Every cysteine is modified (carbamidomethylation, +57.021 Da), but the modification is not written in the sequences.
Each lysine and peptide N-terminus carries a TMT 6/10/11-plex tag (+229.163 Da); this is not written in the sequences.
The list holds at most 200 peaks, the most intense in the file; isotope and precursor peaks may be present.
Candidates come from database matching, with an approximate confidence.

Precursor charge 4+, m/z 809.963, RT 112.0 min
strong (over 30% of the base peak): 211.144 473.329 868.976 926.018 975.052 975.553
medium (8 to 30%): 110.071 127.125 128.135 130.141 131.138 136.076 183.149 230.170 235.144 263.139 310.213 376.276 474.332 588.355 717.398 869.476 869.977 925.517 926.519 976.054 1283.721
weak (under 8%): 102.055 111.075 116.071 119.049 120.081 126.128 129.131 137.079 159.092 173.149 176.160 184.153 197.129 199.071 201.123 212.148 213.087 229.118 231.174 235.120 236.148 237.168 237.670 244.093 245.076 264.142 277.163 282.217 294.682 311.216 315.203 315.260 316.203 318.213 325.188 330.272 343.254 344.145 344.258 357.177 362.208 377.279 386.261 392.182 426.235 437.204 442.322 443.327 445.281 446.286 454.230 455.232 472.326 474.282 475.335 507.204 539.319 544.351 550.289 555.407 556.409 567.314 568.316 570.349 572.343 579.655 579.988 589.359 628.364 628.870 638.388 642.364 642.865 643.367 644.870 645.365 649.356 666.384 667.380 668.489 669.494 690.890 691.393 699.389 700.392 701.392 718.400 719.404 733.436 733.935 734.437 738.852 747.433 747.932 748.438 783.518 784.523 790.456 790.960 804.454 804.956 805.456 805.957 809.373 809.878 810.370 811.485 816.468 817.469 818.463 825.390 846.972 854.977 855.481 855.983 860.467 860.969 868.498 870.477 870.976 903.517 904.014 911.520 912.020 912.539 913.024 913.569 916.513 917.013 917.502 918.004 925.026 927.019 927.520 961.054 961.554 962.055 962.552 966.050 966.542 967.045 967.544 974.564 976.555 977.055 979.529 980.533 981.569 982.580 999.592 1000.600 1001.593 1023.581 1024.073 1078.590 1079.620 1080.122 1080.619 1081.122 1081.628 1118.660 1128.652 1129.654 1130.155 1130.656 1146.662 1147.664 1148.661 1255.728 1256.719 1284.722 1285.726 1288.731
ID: IVLLDESFHPLNELVPLVYVEDPK
Certainty: 0.99
Close rivals: nothing close
Mods: only the fixed ones
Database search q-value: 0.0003
Protein match: Alpha-2-macroglobulin (A2M, Q7SIH1)
Protein positions: 148-171
Taxon: Bos taurus
Peak assignments:
ion	m/z
y1	376.28
y2	473.33
y2^2	237.17
y3	588.36
y3^2	294.68
y4	717.40
y5	816.47
y6	979.53
y7	1078.59
y9	1288.73
y9^2	644.87
b1	343.25
b2	442.32
b3	555.41
b4	668.49
b5	783.52
b7	999.59
b8	1146.66
b9	1283.72
b9^2	642.36
b10^2	690.89
b11^2	747.43
b12^2	804.45
b13^2	868.98
b14^2	925.52
b15^2	975.05
b16^2	1023.58
b17^2	1080.12
y3-H2O	570.35
y4-H2O	699.39
b8-H2O	1128.65
b13-NH3^2	860.47
b14-H2O^2	916.51
b15-H2O^2	966.05
b15-NH3^2	966.54
a1	315.26
a8	1118.66
a9	1255.73
p^3	1079.62
internal-PL-CO	183.15
internal-VP	197.13
internal-LD-CO	201.12
internal-PL	211.14
internal-DP	213.09
internal-LD	229.12
internal-HP	235.12
internal-VY-CO	235.14
internal-NE	244.09
internal-DE	245.08
internal-VY	263.14
internal-LVP	310.21
internal-PLN	325.19
internal-VED	344.15
internal-LNE	357.18
internal-VYV	362.21
internal-YVE	392.18
internal-PLNE	454.23
internal-PLNEL	567.31
internal-PLVYV	572.34
internal-PLNELV	666.38
internal-PLVYVE	701.39
Imm-E	102.06
Imm-H	110.07
Imm-F	120.08
Imm-Y	136.08
whole tag	230.17
reporter	126.13
reporter	127.13
reporter	128.14
reporter	129.13
reporter	130.14
reporter	131.14
Imm-H+i	111.08
Imm-Y+i	137.08
internal-PL-CO+i	184.15
internal-PL+i	212.15
whole tag+i	231.17
internal-VY-CO+i	236.15
y2^2+i	237.67
internal-VY+i	264.14
internal-LVP+i	311.22
b1+i	344.26
y1+i	377.28
b2+i	443.33
internal-PLNE+i	455.23
y2+i	474.33
y2+2i	475.34
b3+i	556.41
internal-PLNEL+i	568.32
y3+i	589.36
b9^2+i	642.87
b9^2+2i	643.37
b4+i	669.49
b10^2+i	691.39
y4-H2O+i	700.39
y4+i	718.40
y4+2i	719.40
b11^2+i	747.93
b11^2+2i	748.44
b5+i	784.52
b12^2+i	804.96
b12^2+2i	805.46
b12^2+3i	805.96
y5+i	817.47
b13-NH3^2+i	860.97
b13^2+i	869.48
b13^2+2i	869.98
b13^2+3i	870.48
b14-H2O^2+i	917.01
b14^2+i	926.02
b14^2+2i	926.52
b14^2+3i	927.02
b15-NH3^2+i	967.05
b15-NH3^2+2i	967.54
b15^2+i	975.55
b15^2+2i	976.05
b15^2+3i	976.56
y6+i	980.53
b7+i	1000.60
b16^2+i	1024.07
b17^2+i	1080.62
b17^2+2i	1081.12
b17^2+3i	1081.63
b8-H2O+i	1129.65
b8-H2O+2i	1130.66
b8+i	1147.66
b8+2i	1148.66
b9+i	1284.72
b9+2i	1285.73

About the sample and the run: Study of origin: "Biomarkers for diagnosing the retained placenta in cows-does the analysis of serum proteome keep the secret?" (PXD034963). In terms of species, the sample is from Bos taurus. The study asked whether the serum proteome of dairy cows reveals biomarkers of retained placenta. Serum collected 12-24 h after calving from 9 cows with retained placenta and 6 with physiologic puerperium was compared by TMT-labelled LC-MS/MS, with each run holding five samples plus a pooled internal standard. Serum proteins (35 µg) reduced with DTT, alkylated with iodoacetamide, acetone-precipitated, trypsin-digested, TMT sixplex labelled with pooled internal standard; nanoLC on C18 50 cm column, 120 min gradient, Q Exactive DDA. Sample conditions: material: serum; time: 12-24 h after calving; mixed groups: retained placenta and physiologic puerperium samples plus pooled internal standard. Enzyme used for proteolysis: trypsin. Tandem mass spectra were obtained on Q Exactive.